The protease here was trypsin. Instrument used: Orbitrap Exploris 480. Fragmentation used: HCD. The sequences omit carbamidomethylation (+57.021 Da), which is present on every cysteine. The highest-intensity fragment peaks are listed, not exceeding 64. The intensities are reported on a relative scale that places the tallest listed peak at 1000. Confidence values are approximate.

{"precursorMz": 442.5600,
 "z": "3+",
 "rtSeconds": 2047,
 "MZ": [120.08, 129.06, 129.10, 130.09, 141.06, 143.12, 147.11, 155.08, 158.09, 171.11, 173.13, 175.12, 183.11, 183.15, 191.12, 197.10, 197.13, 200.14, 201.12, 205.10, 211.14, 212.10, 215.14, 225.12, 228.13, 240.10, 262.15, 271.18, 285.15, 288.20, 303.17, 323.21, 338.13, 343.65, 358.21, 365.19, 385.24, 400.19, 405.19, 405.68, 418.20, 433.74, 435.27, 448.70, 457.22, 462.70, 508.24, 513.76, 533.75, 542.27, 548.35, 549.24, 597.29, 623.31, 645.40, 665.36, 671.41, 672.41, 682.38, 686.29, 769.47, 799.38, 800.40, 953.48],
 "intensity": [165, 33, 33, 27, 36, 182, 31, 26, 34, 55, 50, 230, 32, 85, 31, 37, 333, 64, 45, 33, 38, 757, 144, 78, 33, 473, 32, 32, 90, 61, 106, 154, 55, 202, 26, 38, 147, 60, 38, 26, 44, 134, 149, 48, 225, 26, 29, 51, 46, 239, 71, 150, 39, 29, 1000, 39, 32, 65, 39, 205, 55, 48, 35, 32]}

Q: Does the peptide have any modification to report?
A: No.

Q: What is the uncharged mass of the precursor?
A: 1324.658 Da, calculated as (m/z − 1.00728) × 3.

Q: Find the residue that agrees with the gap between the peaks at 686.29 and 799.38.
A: The distance between the peaks is 113.09, which fits the residue mass of leucine or isoleucine (L/I), 113.08.

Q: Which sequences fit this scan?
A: ELGLNLHMDGAR
Match probability: 0.99
Other possibilities: -

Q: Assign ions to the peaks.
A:
ion	m/z
y1 +R	175.12
y3 +GA	303.17
y4 +D	418.20
y5 +M	549.24
y6 +H	686.29
y6++	343.65
y7 +L	799.38
y7++	400.19
y8++ +N	457.22
y9++ +L	513.76
y10++ +G	542.27
y1-NH3	158.09
y8-NH3++	448.70
y10-NH3++	533.75
b2-H2O	225.12
a2	215.14
internal GLN	285.15
internal NLH	365.19

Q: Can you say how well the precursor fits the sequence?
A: The deviation from the calculated m/z of 442.5592 is +1.8 ppm.

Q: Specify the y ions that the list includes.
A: y1, y3, y4, y5, y6, y7, y8, y9 and y10.